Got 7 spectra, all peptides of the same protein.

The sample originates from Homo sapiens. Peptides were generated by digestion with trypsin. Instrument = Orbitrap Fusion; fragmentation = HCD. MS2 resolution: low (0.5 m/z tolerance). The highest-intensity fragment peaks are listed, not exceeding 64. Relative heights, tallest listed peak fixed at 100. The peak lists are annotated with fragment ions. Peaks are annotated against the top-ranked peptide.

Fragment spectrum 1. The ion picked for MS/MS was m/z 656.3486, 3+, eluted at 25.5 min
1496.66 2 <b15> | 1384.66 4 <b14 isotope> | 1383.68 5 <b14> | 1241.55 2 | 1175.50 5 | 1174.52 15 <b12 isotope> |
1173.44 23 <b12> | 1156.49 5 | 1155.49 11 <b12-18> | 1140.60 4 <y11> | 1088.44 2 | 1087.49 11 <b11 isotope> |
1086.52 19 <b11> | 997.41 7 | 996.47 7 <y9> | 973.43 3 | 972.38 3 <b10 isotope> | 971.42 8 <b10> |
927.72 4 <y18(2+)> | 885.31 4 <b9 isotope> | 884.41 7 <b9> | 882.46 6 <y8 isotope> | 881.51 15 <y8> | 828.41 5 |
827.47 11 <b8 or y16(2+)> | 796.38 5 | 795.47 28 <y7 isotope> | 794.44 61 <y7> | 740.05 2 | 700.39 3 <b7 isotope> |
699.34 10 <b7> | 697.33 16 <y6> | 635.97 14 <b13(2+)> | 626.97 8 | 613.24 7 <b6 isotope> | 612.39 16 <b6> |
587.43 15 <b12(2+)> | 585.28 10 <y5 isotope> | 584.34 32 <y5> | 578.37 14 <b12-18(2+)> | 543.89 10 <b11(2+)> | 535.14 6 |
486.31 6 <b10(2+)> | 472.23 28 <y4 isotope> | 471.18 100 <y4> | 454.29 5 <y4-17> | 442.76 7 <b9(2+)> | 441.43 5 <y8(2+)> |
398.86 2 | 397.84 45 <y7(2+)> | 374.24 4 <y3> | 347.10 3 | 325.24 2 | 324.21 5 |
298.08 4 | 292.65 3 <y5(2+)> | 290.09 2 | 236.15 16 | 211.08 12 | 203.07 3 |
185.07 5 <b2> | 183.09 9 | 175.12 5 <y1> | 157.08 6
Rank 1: LAERAASQGSDSPLLPAQR
Match probability: 0.99

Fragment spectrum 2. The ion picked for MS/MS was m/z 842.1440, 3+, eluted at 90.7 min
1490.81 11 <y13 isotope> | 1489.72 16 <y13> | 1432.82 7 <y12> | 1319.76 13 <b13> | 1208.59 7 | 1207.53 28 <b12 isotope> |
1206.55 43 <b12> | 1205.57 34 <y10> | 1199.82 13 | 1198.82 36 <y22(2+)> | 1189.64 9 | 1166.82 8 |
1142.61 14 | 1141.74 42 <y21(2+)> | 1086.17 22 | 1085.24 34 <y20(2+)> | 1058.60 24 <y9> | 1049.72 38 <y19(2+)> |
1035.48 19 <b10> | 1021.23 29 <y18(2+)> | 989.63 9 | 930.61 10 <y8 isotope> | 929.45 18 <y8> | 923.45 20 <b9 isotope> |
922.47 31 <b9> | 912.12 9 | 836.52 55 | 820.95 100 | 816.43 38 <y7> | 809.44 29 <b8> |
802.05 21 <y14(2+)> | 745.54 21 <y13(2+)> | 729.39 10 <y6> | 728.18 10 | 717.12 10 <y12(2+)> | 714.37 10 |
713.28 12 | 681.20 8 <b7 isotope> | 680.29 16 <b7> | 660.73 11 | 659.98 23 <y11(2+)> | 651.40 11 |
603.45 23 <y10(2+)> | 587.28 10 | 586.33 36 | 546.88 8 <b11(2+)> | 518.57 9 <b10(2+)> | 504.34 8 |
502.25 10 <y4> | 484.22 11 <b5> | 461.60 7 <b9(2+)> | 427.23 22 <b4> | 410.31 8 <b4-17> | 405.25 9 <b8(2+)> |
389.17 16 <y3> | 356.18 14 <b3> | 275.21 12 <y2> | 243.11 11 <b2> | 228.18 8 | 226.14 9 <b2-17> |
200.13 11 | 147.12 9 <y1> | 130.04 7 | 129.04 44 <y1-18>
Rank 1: KNLAGPVEIIGNIM[Oxidation]EISNLLNKK
Match probability: 0.99

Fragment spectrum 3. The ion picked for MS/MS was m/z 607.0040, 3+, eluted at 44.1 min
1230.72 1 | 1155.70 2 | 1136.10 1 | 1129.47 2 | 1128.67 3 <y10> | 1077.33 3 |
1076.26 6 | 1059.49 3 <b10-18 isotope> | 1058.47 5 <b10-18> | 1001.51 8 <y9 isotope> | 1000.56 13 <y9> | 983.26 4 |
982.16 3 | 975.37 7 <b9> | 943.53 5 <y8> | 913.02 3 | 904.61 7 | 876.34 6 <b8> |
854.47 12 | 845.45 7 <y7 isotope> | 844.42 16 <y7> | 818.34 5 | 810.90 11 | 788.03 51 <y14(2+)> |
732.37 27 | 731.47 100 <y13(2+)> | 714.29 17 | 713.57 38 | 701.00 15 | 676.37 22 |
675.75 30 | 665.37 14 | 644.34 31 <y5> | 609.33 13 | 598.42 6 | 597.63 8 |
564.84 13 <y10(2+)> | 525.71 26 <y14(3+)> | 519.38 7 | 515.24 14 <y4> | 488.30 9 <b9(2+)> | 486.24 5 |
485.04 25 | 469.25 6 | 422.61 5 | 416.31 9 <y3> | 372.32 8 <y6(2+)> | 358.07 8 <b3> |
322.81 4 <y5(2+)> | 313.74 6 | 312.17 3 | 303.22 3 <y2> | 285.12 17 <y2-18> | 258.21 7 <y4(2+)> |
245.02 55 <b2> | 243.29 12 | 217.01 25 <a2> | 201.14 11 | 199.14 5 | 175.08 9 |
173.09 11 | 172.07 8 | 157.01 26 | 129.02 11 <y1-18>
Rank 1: DEIGFEKGVTVEVIRK
Match probability: 0.99

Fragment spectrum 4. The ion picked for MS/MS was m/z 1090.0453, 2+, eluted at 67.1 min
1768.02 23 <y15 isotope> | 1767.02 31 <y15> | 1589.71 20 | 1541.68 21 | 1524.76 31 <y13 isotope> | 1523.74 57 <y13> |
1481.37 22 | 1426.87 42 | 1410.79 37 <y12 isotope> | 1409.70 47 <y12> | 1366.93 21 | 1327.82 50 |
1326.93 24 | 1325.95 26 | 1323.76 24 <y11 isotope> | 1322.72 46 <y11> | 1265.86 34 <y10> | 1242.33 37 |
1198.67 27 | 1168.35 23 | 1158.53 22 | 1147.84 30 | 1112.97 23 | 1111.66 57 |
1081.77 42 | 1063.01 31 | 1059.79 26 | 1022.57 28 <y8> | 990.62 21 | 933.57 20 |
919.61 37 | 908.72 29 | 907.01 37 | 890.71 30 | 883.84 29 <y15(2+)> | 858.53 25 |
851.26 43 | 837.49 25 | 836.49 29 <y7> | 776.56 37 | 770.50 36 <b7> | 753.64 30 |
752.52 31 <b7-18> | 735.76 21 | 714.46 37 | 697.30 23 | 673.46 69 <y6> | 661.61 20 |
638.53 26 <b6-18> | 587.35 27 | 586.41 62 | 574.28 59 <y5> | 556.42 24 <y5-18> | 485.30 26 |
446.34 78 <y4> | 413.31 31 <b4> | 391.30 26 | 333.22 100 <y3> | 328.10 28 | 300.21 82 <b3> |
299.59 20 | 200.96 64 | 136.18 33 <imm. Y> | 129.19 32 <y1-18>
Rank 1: AEVIDKNSGGWWYVQIGEK
Match probability: 0.99

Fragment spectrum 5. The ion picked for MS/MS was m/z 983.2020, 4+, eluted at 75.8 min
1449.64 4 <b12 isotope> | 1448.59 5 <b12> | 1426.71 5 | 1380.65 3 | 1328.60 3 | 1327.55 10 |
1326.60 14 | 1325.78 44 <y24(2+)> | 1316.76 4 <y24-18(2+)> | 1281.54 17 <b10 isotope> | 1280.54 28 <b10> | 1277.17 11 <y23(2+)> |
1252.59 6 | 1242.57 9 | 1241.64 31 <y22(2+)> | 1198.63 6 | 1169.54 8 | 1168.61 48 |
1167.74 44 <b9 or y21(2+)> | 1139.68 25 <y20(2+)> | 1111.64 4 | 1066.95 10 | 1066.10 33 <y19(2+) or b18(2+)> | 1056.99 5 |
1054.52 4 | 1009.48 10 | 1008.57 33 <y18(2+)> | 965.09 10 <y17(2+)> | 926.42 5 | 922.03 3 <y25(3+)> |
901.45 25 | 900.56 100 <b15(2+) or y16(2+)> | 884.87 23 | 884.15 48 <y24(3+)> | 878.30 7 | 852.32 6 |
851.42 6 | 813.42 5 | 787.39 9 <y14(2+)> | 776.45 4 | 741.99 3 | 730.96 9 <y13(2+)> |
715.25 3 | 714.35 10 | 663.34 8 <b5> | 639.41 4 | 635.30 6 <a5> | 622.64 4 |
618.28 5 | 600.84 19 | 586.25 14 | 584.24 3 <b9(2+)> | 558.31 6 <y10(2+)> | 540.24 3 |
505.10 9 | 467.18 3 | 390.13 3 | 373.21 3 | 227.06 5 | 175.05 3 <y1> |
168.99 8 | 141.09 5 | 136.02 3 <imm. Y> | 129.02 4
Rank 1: LKYEEPEYDIPAFGFDSEPELSEEPVEDRASGER
Match probability: 0.99

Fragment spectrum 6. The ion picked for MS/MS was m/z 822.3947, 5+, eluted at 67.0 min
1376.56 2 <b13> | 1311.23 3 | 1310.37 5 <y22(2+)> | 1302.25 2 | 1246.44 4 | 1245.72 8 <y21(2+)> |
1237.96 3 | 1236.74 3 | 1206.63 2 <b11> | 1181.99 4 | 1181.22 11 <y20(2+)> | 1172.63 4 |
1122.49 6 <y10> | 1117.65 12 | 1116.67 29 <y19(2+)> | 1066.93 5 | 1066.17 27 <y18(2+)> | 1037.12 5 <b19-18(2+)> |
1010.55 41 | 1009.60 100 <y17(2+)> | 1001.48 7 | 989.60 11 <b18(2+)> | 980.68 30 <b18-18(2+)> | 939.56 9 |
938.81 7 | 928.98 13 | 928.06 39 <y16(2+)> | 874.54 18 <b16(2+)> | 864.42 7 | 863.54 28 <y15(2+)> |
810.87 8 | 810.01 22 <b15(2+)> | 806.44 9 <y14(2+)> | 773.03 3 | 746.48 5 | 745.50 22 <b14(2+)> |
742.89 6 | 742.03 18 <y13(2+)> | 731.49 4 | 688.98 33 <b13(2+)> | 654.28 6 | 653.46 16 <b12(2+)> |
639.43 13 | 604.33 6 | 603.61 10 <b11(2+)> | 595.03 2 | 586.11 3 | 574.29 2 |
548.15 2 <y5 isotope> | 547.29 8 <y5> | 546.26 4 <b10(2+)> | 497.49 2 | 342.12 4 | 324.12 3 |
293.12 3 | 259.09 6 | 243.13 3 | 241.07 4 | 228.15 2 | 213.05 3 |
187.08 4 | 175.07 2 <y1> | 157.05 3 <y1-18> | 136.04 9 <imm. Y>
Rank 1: ARFKVGESSEDVALEEETIYENEGFRPYAEDTLSAR
Match probability: 0.99

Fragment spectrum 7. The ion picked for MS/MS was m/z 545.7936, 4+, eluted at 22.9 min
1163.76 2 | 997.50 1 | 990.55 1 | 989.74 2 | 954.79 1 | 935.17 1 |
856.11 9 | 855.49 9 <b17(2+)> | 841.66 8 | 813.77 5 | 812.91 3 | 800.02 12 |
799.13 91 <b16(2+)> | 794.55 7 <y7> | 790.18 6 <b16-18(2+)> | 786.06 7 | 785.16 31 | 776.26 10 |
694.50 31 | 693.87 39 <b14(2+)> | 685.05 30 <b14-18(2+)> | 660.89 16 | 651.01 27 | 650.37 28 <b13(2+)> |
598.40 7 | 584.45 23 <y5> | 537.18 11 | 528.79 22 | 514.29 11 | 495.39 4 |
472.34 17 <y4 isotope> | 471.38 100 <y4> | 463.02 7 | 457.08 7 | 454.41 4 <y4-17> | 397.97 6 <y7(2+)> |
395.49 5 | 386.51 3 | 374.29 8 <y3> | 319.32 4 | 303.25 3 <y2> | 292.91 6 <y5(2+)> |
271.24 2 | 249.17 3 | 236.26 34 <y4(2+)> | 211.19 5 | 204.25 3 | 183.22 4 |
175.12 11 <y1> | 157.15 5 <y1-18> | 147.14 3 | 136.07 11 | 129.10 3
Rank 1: GRLAERAASQGSDSPLLPAQR
Match probability: 0.99

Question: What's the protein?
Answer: SH3 and PX domain-containing protein 2A (SH3PXD2A, Q5TCZ1).

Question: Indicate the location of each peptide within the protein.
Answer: DEIGFEKGVTVEVIRK (283-298), KNLAGPVEIIGNIMEISNLLNKK (332-354), AEVIDKNSGGWWYVQIGEK (475-493), LKYEEPEYDIPAFGFDSEPELSEEPVEDRASGER (551-584), ARFKVGESSEDVALEEETIYENEGFRPYAEDTLSAR (601-636), GRLAERAASQGSDSPLLPAQR (1030-1050), LAERAASQGSDSPLLPAQR (1032-1050).

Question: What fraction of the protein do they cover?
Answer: They cover 13% of the protein, 149 of its 1133 residues.